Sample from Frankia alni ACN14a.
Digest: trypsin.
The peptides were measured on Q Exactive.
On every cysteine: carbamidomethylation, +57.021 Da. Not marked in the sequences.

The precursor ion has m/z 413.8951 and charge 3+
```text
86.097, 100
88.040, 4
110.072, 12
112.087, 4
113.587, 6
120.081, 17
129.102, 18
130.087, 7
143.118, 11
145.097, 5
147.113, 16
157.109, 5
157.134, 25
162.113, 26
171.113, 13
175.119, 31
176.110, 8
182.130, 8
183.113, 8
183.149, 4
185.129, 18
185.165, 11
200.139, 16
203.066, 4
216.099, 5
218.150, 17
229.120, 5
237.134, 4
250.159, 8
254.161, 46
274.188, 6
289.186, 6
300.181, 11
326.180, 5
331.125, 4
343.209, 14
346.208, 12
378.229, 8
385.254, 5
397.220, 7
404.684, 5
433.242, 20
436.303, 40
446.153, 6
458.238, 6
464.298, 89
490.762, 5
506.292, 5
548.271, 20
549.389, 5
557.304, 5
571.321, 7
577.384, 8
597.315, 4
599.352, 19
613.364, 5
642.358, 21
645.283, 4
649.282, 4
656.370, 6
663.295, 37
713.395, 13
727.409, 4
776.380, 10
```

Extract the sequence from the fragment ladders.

The precursor ion at m/z 413.8951 carries charge 3+, so its neutral mass is 1238.663 Da.

For the y series, read from the C-terminus and start from water plus a proton (19.018):
y1 147.113: +128.095 = K
y2 218.150: +71.037 = A
y3 289.186: +71.036 = A
y4 346.208: +57.022 = G
y5 433.242: +87.034 = S
y6 548.271: +115.029 = D
y7 663.295: +115.024 = D
y8 776.380: +113.085 = L/I
From the end of the y ladder to the whole peptide (MH+): 463.29 = an unassigned stretch

b series, reading in from the N-terminus, initial value a proton (1.007):
b2 254.161: +253.154 = tentatively P + R, order unknown
b4 464.298: +210.137 = tentatively L/I + P, order unknown
b5 577.384: +113.086 = L/I

That gives {253.154}{210.137}LDDSGAAK; these steps do not settle the rest. Each L may be isoleucine.

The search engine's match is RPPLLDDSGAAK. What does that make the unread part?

RP weighs 253.154, for the gap of 253.154.
PL weighs 210.137, for the gap of 210.137.
Whole peptide: calculated 1238.662 Da, measured 1238.663.

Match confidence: 0.99
What each peak is:
86.097,imm L/I
88.040,imm D
112.087,imm R-NH3
129.102,y1-H2O
130.087,y1-NH3
145.097,y3²⁺
147.113,y1
176.110,b3²⁺
200.139,y2-H2O
203.066,int DS
216.099,int SGA
218.150,y2
229.120,int LD
237.134,b2-NH3
254.161,b2
289.186,y3
331.125,int DSGA
346.208,y4
433.242,y5
436.303,a4
464.298,b4
548.271,y6
549.389,a5
577.384,b5
645.283,y7-H2O
663.295,y7
776.380,y8